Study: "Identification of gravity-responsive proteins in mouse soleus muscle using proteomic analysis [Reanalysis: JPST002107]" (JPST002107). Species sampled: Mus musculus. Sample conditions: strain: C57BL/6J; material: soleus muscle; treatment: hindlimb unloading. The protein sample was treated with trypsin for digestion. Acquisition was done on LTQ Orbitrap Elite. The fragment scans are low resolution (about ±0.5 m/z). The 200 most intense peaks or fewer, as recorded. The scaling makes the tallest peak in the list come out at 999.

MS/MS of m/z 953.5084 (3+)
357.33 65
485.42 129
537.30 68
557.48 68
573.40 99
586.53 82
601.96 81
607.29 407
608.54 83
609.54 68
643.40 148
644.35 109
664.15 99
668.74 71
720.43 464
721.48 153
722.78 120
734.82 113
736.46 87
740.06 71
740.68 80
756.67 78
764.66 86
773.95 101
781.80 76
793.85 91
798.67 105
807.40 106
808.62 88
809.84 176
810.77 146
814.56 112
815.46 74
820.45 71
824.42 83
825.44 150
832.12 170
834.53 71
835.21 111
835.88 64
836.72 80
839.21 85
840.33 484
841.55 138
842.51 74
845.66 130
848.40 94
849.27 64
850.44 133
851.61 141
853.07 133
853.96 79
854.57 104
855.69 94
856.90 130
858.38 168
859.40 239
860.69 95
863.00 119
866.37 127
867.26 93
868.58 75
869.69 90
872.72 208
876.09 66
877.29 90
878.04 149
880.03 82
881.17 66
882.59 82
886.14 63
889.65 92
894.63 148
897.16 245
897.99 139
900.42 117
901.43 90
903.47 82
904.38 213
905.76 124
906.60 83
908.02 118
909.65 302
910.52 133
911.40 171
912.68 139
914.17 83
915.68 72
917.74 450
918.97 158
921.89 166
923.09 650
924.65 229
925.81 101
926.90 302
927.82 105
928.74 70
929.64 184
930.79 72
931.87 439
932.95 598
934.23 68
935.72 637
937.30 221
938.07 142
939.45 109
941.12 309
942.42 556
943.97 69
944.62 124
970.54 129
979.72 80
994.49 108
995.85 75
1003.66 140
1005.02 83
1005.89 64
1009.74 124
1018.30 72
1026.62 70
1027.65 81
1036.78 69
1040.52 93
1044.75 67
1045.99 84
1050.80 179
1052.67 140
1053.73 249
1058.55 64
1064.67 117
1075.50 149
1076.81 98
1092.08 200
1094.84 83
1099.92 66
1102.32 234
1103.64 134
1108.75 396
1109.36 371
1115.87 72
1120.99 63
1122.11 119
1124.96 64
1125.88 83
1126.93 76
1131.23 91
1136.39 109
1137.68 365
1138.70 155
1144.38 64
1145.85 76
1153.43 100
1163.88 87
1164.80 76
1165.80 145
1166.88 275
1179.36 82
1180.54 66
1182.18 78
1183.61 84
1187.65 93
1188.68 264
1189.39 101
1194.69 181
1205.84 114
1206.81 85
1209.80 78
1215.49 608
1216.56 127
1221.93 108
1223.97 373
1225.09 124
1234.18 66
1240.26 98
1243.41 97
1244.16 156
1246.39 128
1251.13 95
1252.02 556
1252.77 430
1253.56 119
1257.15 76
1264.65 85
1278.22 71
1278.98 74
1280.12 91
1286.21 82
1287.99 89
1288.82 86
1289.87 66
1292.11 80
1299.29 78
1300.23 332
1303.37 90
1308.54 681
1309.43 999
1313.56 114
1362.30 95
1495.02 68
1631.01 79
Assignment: [Carbamidomethyl]-LNKDDPIGNINLAMEIAEKHLDIPK
Reliability: possible
Runners-up: LNK[Carbamidomethyl]DDPIGNINLAMEIAEKHLDIPK, unlikely; LNKDD[Carbamidomethyl]PIGNINLAMEIAEKHLDIPK, unlikely
Too few site-determining ions to place the modification firmly.
Precursor neutral mass: 2857.503 Da
Annotated peaks (first sequence): 357.33: y3; 643.40: b5; 848.40: b15 2+; 850.44: y7; 917.74: y16 2+; 979.72: y8; 1003.66: y18 2+; 1005.02: b18 2+; 1108.75: y20 2+; 1137.68: b10 or b20 2+; 1223.97: y22 2+; 1252.02: b22 2+; 1287.99: y23 2+; 1308.54: b23 2+